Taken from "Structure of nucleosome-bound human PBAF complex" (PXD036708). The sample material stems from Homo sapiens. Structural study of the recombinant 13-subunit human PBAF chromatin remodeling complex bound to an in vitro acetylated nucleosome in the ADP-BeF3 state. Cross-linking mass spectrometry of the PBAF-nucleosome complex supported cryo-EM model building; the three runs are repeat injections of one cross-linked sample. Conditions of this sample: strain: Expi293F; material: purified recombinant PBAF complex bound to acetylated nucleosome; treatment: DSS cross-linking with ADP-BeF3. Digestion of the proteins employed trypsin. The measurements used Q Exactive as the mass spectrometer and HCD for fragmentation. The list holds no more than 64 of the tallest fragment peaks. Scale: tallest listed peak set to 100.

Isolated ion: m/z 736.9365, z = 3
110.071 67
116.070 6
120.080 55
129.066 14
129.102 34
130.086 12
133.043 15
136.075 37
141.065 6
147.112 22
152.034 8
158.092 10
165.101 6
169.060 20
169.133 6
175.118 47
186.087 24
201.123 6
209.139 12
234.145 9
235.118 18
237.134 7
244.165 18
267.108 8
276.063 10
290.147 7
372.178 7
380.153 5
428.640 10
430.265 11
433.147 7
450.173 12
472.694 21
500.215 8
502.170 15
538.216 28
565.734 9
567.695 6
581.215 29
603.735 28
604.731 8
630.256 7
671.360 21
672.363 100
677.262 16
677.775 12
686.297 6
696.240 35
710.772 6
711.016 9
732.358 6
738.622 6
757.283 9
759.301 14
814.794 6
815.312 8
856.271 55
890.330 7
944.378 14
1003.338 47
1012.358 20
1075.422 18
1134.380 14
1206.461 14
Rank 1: GQPHHEEEMMFC[+57.0215]DMC[+57.0215]DR, 0.99
Mods: carbamidomethylation on C12 and carbamidomethylation on C15
Precursor error: -3.4 ppm
Share of listed intensity explained: 63%
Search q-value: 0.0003
Organism: Homo sapiens
Measured neutral mass: 2207.788 Da
Specificity: one end was not made by the enzyme
Peaks accounted for: 110.071: immonium H; 120.080: immonium F; 856.271: y6; 175.118: y1; 1003.338: y7; 696.240: y5; 581.215: y4; 538.216: b9^2; 603.735: b10^2; 186.087: b2; 472.694: b8^2; 169.060: b2-17; 1012.358: y15^2; 235.118: internal-PH; 1075.422: b9; 677.262: b11^2; 133.043: immonium C(cam); 502.170: y7^2; 944.378: b8; 1134.380: y8; 1206.461: b10; 759.301: internal-PHHEEE; 450.173: y3; 158.092: a2; 276.063: internal-C[+57.0215]D; 428.640: y6^2; 757.283: b12^2; 267.108: internal-HE; 290.147: y2; 433.147: y3-17; 372.178: internal-PHH; 630.256: internal-PHHEE; 567.695: y8^2; 814.794: b13^2; 686.297: b6